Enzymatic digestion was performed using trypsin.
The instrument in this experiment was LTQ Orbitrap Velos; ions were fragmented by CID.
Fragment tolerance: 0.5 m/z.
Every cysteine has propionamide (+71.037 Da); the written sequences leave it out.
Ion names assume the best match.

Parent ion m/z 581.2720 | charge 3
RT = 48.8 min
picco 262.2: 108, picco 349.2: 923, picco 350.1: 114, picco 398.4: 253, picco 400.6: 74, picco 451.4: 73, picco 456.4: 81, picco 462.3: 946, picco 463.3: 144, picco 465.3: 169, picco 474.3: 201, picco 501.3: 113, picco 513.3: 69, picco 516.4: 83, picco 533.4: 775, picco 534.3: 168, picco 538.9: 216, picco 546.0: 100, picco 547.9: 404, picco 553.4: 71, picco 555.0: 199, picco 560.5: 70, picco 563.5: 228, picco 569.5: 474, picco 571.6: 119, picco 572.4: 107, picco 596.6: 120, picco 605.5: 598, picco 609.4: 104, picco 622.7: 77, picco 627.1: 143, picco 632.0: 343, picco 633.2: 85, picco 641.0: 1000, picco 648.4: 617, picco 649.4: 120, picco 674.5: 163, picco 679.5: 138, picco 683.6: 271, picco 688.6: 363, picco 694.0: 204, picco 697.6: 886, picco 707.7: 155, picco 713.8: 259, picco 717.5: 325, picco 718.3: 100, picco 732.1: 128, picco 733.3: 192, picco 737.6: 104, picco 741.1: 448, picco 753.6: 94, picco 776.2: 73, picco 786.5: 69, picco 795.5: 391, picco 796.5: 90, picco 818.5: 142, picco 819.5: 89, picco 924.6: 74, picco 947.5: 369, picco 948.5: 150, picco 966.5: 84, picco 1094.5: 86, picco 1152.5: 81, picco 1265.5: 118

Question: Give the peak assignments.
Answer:
262.2 → y2 +SR
349.2 → y3 +S
462.3 → y4 +I
533.4 → y5 +A
648.4 → y6 +D
795.5 → y7 +F
398.4 → y7^2+
924.6 → y8 +E
513.3 → y9^2+ +T
501.3 → b4
818.5 → b7 +DTT
947.5 → b8 +E
474.3 → b8^2+
1094.5 → b9 +F
547.9 → b9^2+
605.5 → b10^2+ +D
641.0 → b11^2+ +A
697.6 → b12^2+ +I
741.1 → b13^2+ +S
555.0 → y10-18^2+
400.6 → b7-18^2+
465.3 → b8-18^2+
538.9 → b9-18^2+
632.0 → b11-18^2+
688.6 → b12-18^2+
732.1 → b13-18^2+
350.1 → y3 isotope
463.3 → y4 isotope
534.3 → y5 isotope
649.4 → y6 isotope
796.5 → y7 isotope
819.5 → b7 isotope
948.5 → b8 isotope

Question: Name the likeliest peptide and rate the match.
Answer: KEGWDTTEFDAISSR
Assignment confidence: 99%

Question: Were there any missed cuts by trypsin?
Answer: Count: 1. Location: after K1.

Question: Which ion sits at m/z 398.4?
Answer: The annotation at m/z 398.4 is y7^2+, which stands for the last 7 residues (FDAISSR), charge 2+.

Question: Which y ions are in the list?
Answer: y2, y3, y4, y5, y6, y7, y8 and y9.

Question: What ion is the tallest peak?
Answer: m/z 641.0 is identified as b11^2+, representing the first 11 residues (KEGWDTTEFDA), charge 2+.